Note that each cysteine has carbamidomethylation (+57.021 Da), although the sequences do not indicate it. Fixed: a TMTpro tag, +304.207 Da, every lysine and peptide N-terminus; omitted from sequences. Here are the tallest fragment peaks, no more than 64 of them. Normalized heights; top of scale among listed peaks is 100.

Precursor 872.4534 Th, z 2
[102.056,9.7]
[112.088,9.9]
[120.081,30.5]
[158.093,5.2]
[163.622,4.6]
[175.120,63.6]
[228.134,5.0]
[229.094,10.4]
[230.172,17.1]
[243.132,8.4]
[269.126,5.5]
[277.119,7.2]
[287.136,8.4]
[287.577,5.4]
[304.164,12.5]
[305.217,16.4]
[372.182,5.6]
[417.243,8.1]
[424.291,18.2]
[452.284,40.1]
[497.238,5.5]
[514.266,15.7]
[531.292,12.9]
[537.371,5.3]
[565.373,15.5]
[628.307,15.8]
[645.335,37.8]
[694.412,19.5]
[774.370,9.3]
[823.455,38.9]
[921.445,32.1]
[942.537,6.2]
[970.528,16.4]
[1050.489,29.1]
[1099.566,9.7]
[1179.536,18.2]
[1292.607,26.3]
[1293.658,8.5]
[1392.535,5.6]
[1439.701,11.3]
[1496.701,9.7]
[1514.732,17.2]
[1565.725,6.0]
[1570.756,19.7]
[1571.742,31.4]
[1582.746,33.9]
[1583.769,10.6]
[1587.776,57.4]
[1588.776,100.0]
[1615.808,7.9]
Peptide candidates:
* FLEEFENNLER	0.99
Modified residues: only the fixed ones; Theoretical neutral mass: 1742.8800 Da; Intensity explained: 60%; Measured neutral mass: 1742.892 Da; Order not fixed by the main ion series: none
Fragment ions: immonium E at 102.056 | immonium R-NH3 at 112.088 | immonium F at 120.081 | y1-NH3 at 158.093 | y1 at 175.120 | internal-NL at 228.134 | internal-NN at 229.094 | internal-LE at 243.132 | internal-EF at 277.119 | y2-NH3 at 287.136 | y2 at 304.164 | whole tag at 305.217 | y3 at 417.243 | a1 at 424.291 | b1 at 452.284 | y4-NH3 at 514.266 | y4 at 531.292 | a2 at 537.371 | b2 at 565.373 | y5-NH3 at 628.307 | y5 at 645.335 | b3 at 694.412 | y6 at 774.370 | b4 at 823.455 | y7 at 921.445 | b5 at 970.528 | y8 at 1050.489 | b6 at 1099.566 | y9 at 1179.536 | y10 at 1292.607

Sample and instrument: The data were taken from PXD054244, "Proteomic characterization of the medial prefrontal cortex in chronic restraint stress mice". The origin of the sample is Mus musculus. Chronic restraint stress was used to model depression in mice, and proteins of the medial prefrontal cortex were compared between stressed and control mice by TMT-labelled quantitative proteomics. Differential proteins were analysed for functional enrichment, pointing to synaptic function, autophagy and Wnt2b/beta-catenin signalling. Conditions of this sample: material: medial prefrontal cortex. Proteins were proteolysed with trypsin. Analysis was carried out on Orbitrap Fusion Lumos.